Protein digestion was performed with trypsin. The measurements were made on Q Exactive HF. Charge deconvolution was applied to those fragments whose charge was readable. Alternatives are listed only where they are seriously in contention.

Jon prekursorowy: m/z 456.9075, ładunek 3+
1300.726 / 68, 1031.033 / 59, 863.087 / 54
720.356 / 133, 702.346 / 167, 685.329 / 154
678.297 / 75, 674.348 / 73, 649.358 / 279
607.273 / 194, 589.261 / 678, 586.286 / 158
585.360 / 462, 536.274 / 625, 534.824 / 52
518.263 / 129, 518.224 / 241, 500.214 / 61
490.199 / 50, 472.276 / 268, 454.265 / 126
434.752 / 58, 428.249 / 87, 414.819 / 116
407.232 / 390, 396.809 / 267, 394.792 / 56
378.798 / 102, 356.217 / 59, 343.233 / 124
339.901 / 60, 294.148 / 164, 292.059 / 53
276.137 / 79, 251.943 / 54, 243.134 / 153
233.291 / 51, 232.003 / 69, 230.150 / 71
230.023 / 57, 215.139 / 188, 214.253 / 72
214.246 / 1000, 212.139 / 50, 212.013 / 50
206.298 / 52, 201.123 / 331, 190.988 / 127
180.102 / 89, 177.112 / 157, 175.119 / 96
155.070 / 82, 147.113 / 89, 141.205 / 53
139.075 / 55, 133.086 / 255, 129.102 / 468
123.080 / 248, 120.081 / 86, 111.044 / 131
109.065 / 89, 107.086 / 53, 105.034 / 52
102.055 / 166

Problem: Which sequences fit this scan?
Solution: {"EYKDAILELM(+15.99)K": 0.99}

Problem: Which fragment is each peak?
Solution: a1 (102.055), y1-H2O (129.102), y1 (147.113), y2-CH4SO (230.150), y2-H2O (276.137), y2 (294.148), y3-CH4SO (343.233), internal-ILE (356.217), y3 (407.232), internal-KDAI (428.249), y4-CH4SO (472.276), b4-H2O (518.224), y4-H2O (518.263), y4 (536.274), y5-CH4SO (585.360), b5-H2O (589.261), b5 (607.273), y5 (649.358), b6-H2O (702.346), b6 (720.356)

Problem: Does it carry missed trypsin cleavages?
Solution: Cleavage did not occur after K3; the total is 1.